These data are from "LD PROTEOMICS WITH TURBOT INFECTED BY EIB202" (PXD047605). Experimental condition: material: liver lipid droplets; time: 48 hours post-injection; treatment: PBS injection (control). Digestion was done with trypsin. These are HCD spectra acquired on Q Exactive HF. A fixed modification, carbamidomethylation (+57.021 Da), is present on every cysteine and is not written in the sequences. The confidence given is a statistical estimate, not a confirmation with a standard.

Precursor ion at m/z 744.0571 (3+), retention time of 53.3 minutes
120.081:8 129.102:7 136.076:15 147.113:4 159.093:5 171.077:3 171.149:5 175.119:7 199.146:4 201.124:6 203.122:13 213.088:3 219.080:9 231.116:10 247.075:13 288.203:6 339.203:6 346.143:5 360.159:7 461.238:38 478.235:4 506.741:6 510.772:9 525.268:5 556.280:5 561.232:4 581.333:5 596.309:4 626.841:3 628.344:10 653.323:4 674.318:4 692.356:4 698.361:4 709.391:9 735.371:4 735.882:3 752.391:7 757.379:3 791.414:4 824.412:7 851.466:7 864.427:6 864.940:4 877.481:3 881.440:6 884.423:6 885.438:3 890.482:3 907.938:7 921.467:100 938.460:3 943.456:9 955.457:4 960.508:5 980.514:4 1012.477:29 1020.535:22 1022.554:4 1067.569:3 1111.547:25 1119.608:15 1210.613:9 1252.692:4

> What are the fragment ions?
147.113 [y1 +K]; 581.333 [y5]; 709.391 [y6 +Q]; 824.412 [y7 +D]; 921.467 [y8 +P]; 461.238 [y8^2]; 1020.535 [y9 +V]; 510.772 [y9^2]; 1119.608 [y10 +V]; 231.116 [b2 +MV]; 360.159 [b3 +E]; 698.361 [b6 +PIQ]; 884.423 [b8 +GE]; 955.457 [b9 +A]; 1012.477 [b10 +G]; 1111.547 [b11 +V]; 1210.613 [b12 +V]; 129.102 [y1-H2O]; 692.356 [y6-NH3]; 203.122 [a2]; 171.149 [internal VV-CO]; 199.146 [internal VV]; 213.088 [internal PD]; 339.203 [internal PIQ]; 525.268 [internal PIQGE]; 561.232 [internal PDQGY]; 596.309 [internal PIQGEA]; 674.318 [internal PDQGYL]; 136.076 [imm Y]

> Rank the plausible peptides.
MVEPIQGEAGVVVPDQGYLTK
Match probability: 99%
Competing matches: -

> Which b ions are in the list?
b2, b3, b6, b8, b9, b10, b11 and b12.

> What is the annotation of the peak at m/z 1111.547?
Peak at m/z 1111.547, assigned b11: the first 11 residues (MVEPIQGEAGV), charge 1+.